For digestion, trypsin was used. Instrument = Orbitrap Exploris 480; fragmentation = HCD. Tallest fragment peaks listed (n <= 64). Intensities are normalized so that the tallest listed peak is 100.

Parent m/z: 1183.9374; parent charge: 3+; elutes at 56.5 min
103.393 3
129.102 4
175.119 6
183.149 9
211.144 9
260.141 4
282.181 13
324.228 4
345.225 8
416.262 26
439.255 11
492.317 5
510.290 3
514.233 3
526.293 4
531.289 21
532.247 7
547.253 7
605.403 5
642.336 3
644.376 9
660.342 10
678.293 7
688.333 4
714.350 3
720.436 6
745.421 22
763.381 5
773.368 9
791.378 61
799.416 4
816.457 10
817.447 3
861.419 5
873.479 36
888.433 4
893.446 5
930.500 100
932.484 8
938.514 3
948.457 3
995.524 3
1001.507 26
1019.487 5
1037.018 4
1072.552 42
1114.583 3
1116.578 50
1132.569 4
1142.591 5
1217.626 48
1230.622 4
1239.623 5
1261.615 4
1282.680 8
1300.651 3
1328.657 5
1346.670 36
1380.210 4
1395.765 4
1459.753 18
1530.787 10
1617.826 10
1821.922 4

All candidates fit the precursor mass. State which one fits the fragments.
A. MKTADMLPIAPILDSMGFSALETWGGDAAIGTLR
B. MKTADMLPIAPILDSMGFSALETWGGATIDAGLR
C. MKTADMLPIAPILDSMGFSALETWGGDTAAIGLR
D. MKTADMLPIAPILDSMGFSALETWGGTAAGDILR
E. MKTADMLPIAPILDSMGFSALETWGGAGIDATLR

Candidate B. b and y ions that find a matching peak: 24 for A, 29 for B, 25 for C, 25 for D and 25 for E.

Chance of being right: 99%
Ion assignments: 175.119 [y1], 345.225 [y3], 416.262 [y4], 531.289 [y5], 644.376 [y6], 745.421 [y7], 816.457 [y8], 873.479 [y9], 930.500 [y10], 1116.578 [y11], 1217.626 [y12], 1346.670 [y13], 1459.753 [y14], 1530.787 [y15], 1617.826 [y16], 1821.922 [y18], 1239.623 [y24(2+)], 1380.210 [y27(2+)], 260.141 [b2], 547.253 [b5], 678.293 [b6], 791.378 [b7], 888.433 [b8], 1001.507 [b9], 1072.552 [b10], 1282.680 [b12], 1395.765 [b13], 799.416 [b15(2+)], 893.446 [b17(2+)], 1328.657 [y13-H2O], 1230.622 [y24-H2O(2+)], 773.368 [b7-H2O], 1037.018 [b20-H2O(2+)], 763.381 [a7], 183.149 [internal LP-CO], 211.144 [internal LP], 282.181 [internal PIA], 324.228 [internal LPI], 439.255 [internal PILD], 492.317 [internal PIAPI], 605.403 [internal PIAPIL]